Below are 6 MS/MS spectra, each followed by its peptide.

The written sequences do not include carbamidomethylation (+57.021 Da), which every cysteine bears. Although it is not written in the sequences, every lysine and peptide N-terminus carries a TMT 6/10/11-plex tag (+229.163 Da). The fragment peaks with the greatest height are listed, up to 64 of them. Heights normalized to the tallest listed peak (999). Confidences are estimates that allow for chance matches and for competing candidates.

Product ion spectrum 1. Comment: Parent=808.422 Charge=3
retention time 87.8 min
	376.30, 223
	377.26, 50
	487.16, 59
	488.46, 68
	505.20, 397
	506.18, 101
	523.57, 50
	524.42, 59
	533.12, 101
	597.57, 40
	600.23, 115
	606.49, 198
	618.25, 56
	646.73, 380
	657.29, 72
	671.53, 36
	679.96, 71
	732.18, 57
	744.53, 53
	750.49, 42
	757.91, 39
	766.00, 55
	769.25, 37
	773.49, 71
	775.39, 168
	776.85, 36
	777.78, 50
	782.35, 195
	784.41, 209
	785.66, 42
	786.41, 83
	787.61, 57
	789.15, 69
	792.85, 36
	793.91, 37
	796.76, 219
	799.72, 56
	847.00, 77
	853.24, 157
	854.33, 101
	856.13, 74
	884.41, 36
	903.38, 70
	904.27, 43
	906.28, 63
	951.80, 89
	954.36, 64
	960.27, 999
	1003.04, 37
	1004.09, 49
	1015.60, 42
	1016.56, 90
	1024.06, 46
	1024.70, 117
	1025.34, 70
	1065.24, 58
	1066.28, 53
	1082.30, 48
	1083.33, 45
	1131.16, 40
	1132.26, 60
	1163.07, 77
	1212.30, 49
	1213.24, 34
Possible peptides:
* EQLGPVTQEFW(+31.99)DNLEK - fairly confident, 90%
Species: Bos taurus
Assignments:
	376.30, 223 [y(1)]
	377.26, 50 [y(1) iso1]
	487.16, 59 [?]
	488.46, 68 [?]
	505.20, 397 [y(2)]
	506.18, 101 [y(2) iso1]
	523.57, 50 [?]
	524.42, 59 [?]
	533.12, 101 [?]
	597.57, 40 [?]
	600.23, 115 [b(3)]
	606.49, 198 [b(9) 2+]
	618.25, 56 [y(3)]
	646.73, 380 [?]
	657.29, 72 [b(4)]
	671.53, 36 [?]
	679.96, 71 [?]
	732.18, 57 [?]
	744.53, 53 [?]
	750.49, 42 [?]
	757.91, 39 [?]
	766.00, 55 [?]
	769.25, 37 [?]
	773.49, 71 [?]
	775.39, 168 [?]
	776.85, 36 [?]
	777.78, 50 [?]
	782.35, 195 [?]
	784.41, 209 [?]
	785.66, 42 [?]
	786.41, 83 [?]
	787.61, 57 [?]
	789.15, 69 [?]
	792.85, 36 [?]
	793.91, 37 [?]
	796.76, 219 [?]
	799.72, 56 [?]
	847.00, 77 [?]
	853.24, 157 [b(6)]
	854.33, 101 [b(6) iso1]
	856.13, 74 [?]
	884.41, 36 [?]
	903.38, 70 [?]
	904.27, 43 [?]
	906.28, 63 [?]
	951.80, 89 [?]
	954.36, 64 [b(7)]
	960.27, 999 [b(14) 2+]
	1003.04, 37 [?]
	1004.09, 49 [?]
	1015.60, 42 [?]
	1016.56, 90 [?]
	1024.06, 46 [?]
	1024.70, 117 [b(15) 2+ or y(15)-NH3 2+]
	1025.34, 70 [?]
	1065.24, 58 [?]
	1066.28, 53 [?]
	1082.30, 48 [?]
	1083.33, 45 [?]
	1131.16, 40 [?]
	1132.26, 60 [?]
	1163.07, 77 [?]
	1212.30, 49 [?]
	1213.24, 34 [?]

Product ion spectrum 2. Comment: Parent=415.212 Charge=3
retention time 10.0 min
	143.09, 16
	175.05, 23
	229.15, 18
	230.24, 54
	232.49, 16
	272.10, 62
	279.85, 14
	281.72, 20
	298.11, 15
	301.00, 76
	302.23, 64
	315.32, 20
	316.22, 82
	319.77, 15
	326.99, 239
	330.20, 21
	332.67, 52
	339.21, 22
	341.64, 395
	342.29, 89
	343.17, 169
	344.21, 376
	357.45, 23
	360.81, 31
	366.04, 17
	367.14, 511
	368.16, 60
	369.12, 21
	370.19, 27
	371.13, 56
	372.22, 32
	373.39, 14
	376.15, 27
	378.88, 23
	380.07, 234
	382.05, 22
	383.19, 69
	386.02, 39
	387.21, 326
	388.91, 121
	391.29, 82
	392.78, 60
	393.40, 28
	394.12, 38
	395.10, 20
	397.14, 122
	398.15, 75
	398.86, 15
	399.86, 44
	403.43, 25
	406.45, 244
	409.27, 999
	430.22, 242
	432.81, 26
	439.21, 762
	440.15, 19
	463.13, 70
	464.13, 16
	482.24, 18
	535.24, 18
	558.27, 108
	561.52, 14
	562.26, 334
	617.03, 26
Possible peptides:
* HPW(+31.99)VCQR - fairly confident, 85%
* another sequence or form - doubtful, 15%
Assignments:
	143.09, 16 [?]
	175.05, 23 [y(1)]
	229.15, 18 [?]
	230.24, 54 [?]
	232.49, 16 [?]
	272.10, 62 [?]
	279.85, 14 [?]
	281.72, 20 [y(4) 2+]
	298.11, 15 [?]
	301.00, 76 [?]
	302.23, 64 [?]
	315.32, 20 [?]
	316.22, 82 [?]
	319.77, 15 [?]
	326.99, 239 [?]
	330.20, 21 [?]
	332.67, 52 [?]
	339.21, 22 [a(1)]
	341.64, 395 [b(3) 2+]
	342.29, 89 [?]
	343.17, 169 [?]
	344.21, 376 [?]
	357.45, 23 [?]
	360.81, 31 [?]
	366.04, 17 [?]
	367.14, 511 [b(1)]
	368.16, 60 [b(1) iso1]
	369.12, 21 [?]
	370.19, 27 [?]
	371.13, 56 [?]
	372.22, 32 [?]
	373.39, 14 [?]
	376.15, 27 [?]
	378.88, 23 [?]
	380.07, 234 [?]
	382.05, 22 [?]
	383.19, 69 [?]
	386.02, 39 [?]
	387.21, 326 [?]
	388.91, 121 [?]
	391.29, 82 [b(4) 2+]
	392.78, 60 [?]
	393.40, 28 [?]
	394.12, 38 [?]
	395.10, 20 [?]
	397.14, 122 [?]
	398.15, 75 [?]
	398.86, 15 [?]
	399.86, 44 [?]
	403.43, 25 [?]
	406.45, 244 [?]
	409.27, 999 [precursor-H2O 3+]
	430.22, 242 [?]
	432.81, 26 [?]
	439.21, 762 [y(6) 2+]
	440.15, 19 [?]
	463.13, 70 [y(3)]
	464.13, 16 [?]
	482.24, 18 [?]
	535.24, 18 [?]
	558.27, 108 [?]
	561.52, 14 [?]
	562.26, 334 [y(4)]
	617.03, 26 [?]

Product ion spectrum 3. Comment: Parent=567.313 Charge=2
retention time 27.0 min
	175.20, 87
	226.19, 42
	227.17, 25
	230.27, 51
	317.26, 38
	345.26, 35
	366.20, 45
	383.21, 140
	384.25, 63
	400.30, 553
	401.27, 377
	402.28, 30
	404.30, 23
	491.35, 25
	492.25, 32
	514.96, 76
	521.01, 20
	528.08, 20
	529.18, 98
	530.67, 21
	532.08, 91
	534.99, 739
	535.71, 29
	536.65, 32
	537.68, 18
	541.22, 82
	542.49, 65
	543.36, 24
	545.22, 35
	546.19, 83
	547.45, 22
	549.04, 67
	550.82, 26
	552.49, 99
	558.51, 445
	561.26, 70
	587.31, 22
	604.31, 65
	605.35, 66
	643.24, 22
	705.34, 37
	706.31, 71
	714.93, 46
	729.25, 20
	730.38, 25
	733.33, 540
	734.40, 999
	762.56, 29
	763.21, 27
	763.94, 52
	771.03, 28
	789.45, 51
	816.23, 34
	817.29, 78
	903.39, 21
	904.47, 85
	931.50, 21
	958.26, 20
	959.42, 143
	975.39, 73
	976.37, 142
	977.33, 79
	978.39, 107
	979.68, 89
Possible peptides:
* SSSLEPQR via the M+1 peak - fairly confident, 95%
Species: Mus musculus
Assignments:
	175.20, 87 [y(1)]
	226.19, 42 [?]
	227.17, 25 [?]
	230.27, 51 [?]
	317.26, 38 [b(1)]
	345.26, 35 [?]
	366.20, 45 [?]
	383.21, 140 [y(3)-NH3]
	384.25, 63 [?]
	400.30, 553 [y(3)]
	401.27, 377 [?]
	402.28, 30 [?]
	404.30, 23 [b(2)]
	491.35, 25 [b(3)]
	492.25, 32 [?]
	514.96, 76 [?]
	521.01, 20 [?]
	528.08, 20 [?]
	529.18, 98 [y(4)]
	530.67, 21 [?]
	532.08, 91 [?]
	534.99, 739 [?]
	535.71, 29 [?]
	536.65, 32 [?]
	537.68, 18 [?]
	541.22, 82 [?]
	542.49, 65 [?]
	543.36, 24 [?]
	545.22, 35 [?]
	546.19, 83 [?]
	547.45, 22 [?]
	549.04, 67 [?]
	550.82, 26 [?]
	552.49, 99 [?]
	558.51, 445 [?]
	561.26, 70 [?]
	587.31, 22 [?]
	604.31, 65 [b(4)]
	605.35, 66 [?]
	643.24, 22 [?]
	705.34, 37 [?]
	706.31, 71 [?]
	714.93, 46 [?]
	729.25, 20 [y(6)]
	730.38, 25 [?]
	733.33, 540 [b(5)]
	734.40, 999 [?]
	762.56, 29 [?]
	763.21, 27 [?]
	763.94, 52 [?]
	771.03, 28 [?]
	789.45, 51 [?]
	816.23, 34 [?]
	817.29, 78 [?]
	903.39, 21 [?]
	904.47, 85 [?]
	931.50, 21 [?]
	958.26, 20 [?]
	959.42, 143 [?]
	975.39, 73 [?]
	976.37, 142 [?]
	977.33, 79 [?]
	978.39, 107 [?]
	979.68, 89 [?]

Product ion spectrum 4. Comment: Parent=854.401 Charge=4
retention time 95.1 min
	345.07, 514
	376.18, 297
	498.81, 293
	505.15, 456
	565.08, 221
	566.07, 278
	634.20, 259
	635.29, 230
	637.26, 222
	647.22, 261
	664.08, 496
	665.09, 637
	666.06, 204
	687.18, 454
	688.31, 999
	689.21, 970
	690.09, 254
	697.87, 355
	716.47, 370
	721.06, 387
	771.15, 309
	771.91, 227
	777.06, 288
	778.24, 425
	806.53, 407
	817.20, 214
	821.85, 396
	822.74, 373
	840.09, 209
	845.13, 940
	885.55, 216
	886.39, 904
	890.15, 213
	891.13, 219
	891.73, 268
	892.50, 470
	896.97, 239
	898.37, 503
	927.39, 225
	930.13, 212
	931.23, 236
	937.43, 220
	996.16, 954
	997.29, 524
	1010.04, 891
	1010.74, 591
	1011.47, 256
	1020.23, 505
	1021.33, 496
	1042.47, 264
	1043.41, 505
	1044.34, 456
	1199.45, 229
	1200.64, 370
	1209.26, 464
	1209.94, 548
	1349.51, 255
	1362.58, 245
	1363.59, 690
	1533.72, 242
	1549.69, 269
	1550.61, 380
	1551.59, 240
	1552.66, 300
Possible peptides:
* CDYDNVPTTVFTPLEYGCCGLSEEK via the M+2 peak - fairly confident, 90%
Species: Mus musculus
Assignments:
	345.07, 514 [?]
	376.18, 297 [y(1)]
	498.81, 293 [b(6) 2+]
	505.15, 456 [y(2) or b(2)]
	565.08, 221 [?]
	566.07, 278 [?]
	634.20, 259 [y(3)]
	635.29, 230 [?]
	637.26, 222 [?]
	647.22, 261 [?]
	664.08, 496 [?]
	665.09, 637 [?]
	666.06, 204 [?]
	687.18, 454 [?]
	688.31, 999 [?]
	689.21, 970 [?]
	690.09, 254 [?]
	697.87, 355 [?]
	716.47, 370 [y(10) 2+]
	721.06, 387 [y(4)]
	771.15, 309 [?]
	771.91, 227 [?]
	777.06, 288 [?]
	778.24, 425 [?]
	806.53, 407 [?]
	817.20, 214 [y(5)-NH3]
	821.85, 396 [b(12) 2+]
	822.74, 373 [?]
	840.09, 209 [?]
	845.13, 940 [?]
	885.55, 216 [?]
	886.39, 904 [y(13) 2+]
	890.15, 213 [?]
	891.13, 219 [y(6)]
	891.73, 268 [?]
	892.50, 470 [?]
	896.97, 239 [?]
	898.37, 503 [?]
	927.39, 225 [y(14)-H2O 2+ or b(14) 2+]
	930.13, 212 [?]
	931.23, 236 [?]
	937.43, 220 [?]
	996.16, 954 [b(6)]
	997.29, 524 [b(6) iso1]
	1010.04, 891 [y(15) 2+]
	1010.74, 591 [?]
	1011.47, 256 [?]
	1020.23, 505 [?]
	1021.33, 496 [?]
	1042.47, 264 [?]
	1043.41, 505 [?]
	1044.34, 456 [?]
	1199.45, 229 [?]
	1200.64, 370 [?]
	1209.26, 464 [y(19) 2+]
	1209.94, 548 [?]
	1349.51, 255 [?]
	1362.58, 245 [?]
	1363.59, 690 [?]
	1533.72, 242 [?]
	1549.69, 269 [?]
	1550.61, 380 [?]
	1551.59, 240 [?]
	1552.66, 300 [?]

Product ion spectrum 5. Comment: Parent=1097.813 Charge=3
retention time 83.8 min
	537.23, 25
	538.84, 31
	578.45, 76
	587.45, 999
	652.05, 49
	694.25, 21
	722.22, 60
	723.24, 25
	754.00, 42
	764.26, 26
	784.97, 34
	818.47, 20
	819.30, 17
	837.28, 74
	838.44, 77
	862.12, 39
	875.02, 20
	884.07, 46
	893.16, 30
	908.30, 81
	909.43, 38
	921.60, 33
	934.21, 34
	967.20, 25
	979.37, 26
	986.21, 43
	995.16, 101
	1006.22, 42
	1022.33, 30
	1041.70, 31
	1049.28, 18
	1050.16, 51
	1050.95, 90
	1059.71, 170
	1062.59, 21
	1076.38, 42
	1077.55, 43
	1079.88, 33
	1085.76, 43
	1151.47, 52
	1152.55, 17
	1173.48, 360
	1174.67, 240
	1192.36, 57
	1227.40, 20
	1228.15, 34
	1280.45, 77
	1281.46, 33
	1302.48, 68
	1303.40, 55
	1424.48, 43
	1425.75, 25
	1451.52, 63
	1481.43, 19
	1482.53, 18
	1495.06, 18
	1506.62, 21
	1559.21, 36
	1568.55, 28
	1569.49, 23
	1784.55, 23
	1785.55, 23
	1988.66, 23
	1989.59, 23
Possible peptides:
* NYAGEEEEEGSGSSEGFEPPAADGQFSGAR via the M+1 peak - confident, 99%
Species: Mus musculus
Assignments:
	537.23, 25 [y(5)]
	538.84, 31 [y(11) 2+]
	578.45, 76 [?]
	587.45, 999 [y(12) 2+]
	652.05, 49 [?]
	694.25, 21 [?]
	722.22, 60 [y(7)]
	723.24, 25 [y(7) iso1]
	754.00, 42 [y(15) 2+]
	764.26, 26 [b(5)]
	784.97, 34 [?]
	818.47, 20 [y(16) 2+]
	819.30, 17 [?]
	837.28, 74 [y(8)]
	838.44, 77 [?]
	862.12, 39 [?]
	875.02, 20 [?]
	884.07, 46 [?]
	893.16, 30 [?]
	908.30, 81 [y(9)]
	909.43, 38 [y(9) iso1]
	921.60, 33 [?]
	934.21, 34 [?]
	967.20, 25 [?]
	979.37, 26 [y(10)]
	986.21, 43 [?]
	995.16, 101 [b(17) 2+]
	1006.22, 42 [?]
	1022.33, 30 [b(7)]
	1041.70, 31 [?]
	1049.28, 18 [?]
	1050.16, 51 [?]
	1050.95, 90 [?]
	1059.71, 170 [b(18) 2+]
	1062.59, 21 [?]
	1076.38, 42 [y(11)]
	1077.55, 43 [?]
	1079.88, 33 [?]
	1085.76, 43 [?]
	1151.47, 52 [b(8)]
	1152.55, 17 [b(8) iso1]
	1173.48, 360 [y(12)]
	1174.67, 240 [y(12) iso1]
	1192.36, 57 [?]
	1227.40, 20 [b(22) 2+]
	1228.15, 34 [?]
	1280.45, 77 [b(9)]
	1281.46, 33 [b(9) iso1]
	1302.48, 68 [y(13)]
	1303.40, 55 [y(13) iso1]
	1424.48, 43 [b(11)]
	1425.75, 25 [?]
	1451.52, 63 [?]
	1481.43, 19 [b(12)]
	1482.53, 18 [b(12) iso1]
	1495.06, 18 [?]
	1506.62, 21 [y(15)]
	1559.21, 36 [?]
	1568.55, 28 [b(13)]
	1569.49, 23 [b(13) iso1]
	1784.55, 23 [b(15)]
	1785.55, 23 [b(15) iso1]
	1988.66, 23 [b(17)]
	1989.59, 23 [b(17) iso1]

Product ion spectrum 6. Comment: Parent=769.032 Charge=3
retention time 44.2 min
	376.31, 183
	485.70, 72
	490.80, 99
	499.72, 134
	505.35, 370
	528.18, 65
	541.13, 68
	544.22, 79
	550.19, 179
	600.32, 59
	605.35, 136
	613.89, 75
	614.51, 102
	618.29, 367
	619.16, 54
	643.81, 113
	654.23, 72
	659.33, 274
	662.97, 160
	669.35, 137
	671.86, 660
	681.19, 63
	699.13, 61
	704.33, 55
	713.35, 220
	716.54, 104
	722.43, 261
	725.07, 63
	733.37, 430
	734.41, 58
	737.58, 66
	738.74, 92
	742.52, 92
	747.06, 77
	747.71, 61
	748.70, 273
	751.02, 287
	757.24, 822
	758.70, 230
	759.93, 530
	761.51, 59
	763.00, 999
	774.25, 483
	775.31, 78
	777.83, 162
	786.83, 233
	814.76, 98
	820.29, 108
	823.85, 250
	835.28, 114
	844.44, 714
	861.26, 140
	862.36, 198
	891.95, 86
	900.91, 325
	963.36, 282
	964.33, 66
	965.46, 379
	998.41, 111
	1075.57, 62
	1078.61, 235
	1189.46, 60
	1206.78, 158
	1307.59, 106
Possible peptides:
* QGEDN(+0.98)SHTQDTEDLEK - confident, 98%
Species: Mus musculus
Assignments:
	376.31, 183 [y(1)]
	485.70, 72 [?]
	490.80, 99 [?]
	499.72, 134 [b(7) 2+]
	505.35, 370 [y(2)]
	528.18, 65 [?]
	541.13, 68 [?]
	544.22, 79 [b(3)]
	550.19, 179 [b(8) 2+]
	600.32, 59 [y(3)-H2O]
	605.35, 136 [b(9)-H2O 2+]
	613.89, 75 [?]
	614.51, 102 [b(9) 2+]
	618.29, 367 [y(3)]
	619.16, 54 [y(3) iso1]
	643.81, 113 [?]
	654.23, 72 [y(9) 2+]
	659.33, 274 [b(4)]
	662.97, 160 [b(10)-H2O 2+]
	669.35, 137 [?]
	671.86, 660 [b(10) 2+]
	681.19, 63 [?]
	699.13, 61 [?]
	704.33, 55 [?]
	713.35, 220 [b(11)-H2O 2+]
	716.54, 104 [?]
	722.43, 261 [b(11) 2+]
	725.07, 63 [?]
	733.37, 430 [y(4)]
	734.41, 58 [y(4) iso1]
	737.58, 66 [?]
	738.74, 92 [?]
	742.52, 92 [?]
	747.06, 77 [?]
	747.71, 61 [?]
	748.70, 273 [?]
	751.02, 287 [?]
	757.24, 822 [b(5)-NH3 or y(11)-H2O 2+]
	758.70, 230 [?]
	759.93, 530 [?]
	761.51, 59 [?]
	763.00, 999 [precursor-H2O 3+]
	774.25, 483 [b(5)]
	775.31, 78 [b(5) iso1]
	777.83, 162 [b(12)-H2O 2+]
	786.83, 233 [b(12) 2+]
	814.76, 98 [?]
	820.29, 108 [?]
	823.85, 250 [y(12) 2+]
	835.28, 114 [b(13)-H2O 2+]
	844.44, 714 [b(13) 2+]
	861.26, 140 [b(6)]
	862.36, 198 [y(5)]
	891.95, 86 [b(14)-H2O 2+]
	900.91, 325 [b(14) 2+]
	963.36, 282 [y(6)]
	964.33, 66 [y(6) iso1]
	965.46, 379 [b(15) 2+]
	998.41, 111 [b(7)]
	1075.57, 62 [?]
	1078.61, 235 [y(7)]
	1189.46, 60 [y(8)-NH3]
	1206.78, 158 [y(8)]
	1307.59, 106 [y(9)]

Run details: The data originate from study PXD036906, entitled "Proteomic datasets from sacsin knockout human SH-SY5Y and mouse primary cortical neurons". Sample: Mus musculus. The proteins were cleaved with trypsin. Precursors were fragmented using CID. Fragment m/z values are accurate only to about 0.5.